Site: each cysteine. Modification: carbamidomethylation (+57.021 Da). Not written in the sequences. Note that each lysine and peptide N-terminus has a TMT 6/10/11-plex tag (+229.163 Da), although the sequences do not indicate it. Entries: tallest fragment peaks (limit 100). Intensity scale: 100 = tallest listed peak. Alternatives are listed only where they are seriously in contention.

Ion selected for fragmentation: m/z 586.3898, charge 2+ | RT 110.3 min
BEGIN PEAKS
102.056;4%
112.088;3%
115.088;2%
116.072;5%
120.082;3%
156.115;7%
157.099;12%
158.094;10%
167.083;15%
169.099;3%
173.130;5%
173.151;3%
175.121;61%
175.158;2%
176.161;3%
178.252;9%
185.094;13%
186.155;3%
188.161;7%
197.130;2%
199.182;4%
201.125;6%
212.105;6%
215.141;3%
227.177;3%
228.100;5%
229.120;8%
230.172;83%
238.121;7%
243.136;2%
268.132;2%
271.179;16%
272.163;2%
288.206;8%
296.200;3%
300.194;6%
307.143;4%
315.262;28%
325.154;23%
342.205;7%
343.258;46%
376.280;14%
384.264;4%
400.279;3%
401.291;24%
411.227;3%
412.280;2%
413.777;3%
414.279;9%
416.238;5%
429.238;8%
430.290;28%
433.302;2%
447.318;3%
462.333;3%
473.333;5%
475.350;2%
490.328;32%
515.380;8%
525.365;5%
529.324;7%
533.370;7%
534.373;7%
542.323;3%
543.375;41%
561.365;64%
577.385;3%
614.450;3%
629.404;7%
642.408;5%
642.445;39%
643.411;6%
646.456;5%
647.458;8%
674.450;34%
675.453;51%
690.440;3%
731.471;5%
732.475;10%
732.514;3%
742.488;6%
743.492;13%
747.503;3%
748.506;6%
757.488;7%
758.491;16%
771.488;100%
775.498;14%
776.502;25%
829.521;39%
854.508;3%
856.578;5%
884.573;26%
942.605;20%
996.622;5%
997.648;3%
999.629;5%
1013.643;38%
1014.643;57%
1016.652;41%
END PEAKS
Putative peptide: LSIVEILR [99%]
Calculated mass: 1170.7539 Da
Mass error: +9.5 ppm
Bonds covered: 7 of 7
Taxon: Desulfitobacterium hafniense
Identified fragments: E immonium at 102.056 | R-NH3 immonium at 112.088 | y1-NH3 at 158.094 | y1 at 175.121 | intact tag at 230.172 | y2-NH3 at 271.179 | y2 at 288.206 | internal-SIV at 300.194 | a1 at 315.262 | internal-IVE at 342.205 | b1 at 343.258 | y3-NH3 at 384.264 | y3 at 401.291 | b2-H2O at 412.280 | internal-SIVE at 429.238 | b2 at 430.290 | a3 at 515.380 | b3-H2O at 525.365 | b3 at 543.375 | p-H2O^2 at 577.385 | a4 at 614.450 | y5 at 629.404 | b4 at 642.445 | y6 at 742.488 | a5 at 743.492 | b5 at 771.488 | y7 at 829.521 | a6 at 856.578 | b6 at 884.573

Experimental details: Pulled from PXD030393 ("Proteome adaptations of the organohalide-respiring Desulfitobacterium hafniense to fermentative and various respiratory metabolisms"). The sample analysed here came from Desulfitobacterium hafniense DCB-2. The sample: strain: DCB-2; material: cells; extract: OFF-Gel peptide fraction; fraction: 07. Digestion enzyme: trypsin. Setup: Orbitrap Fusion Lumos, HCD.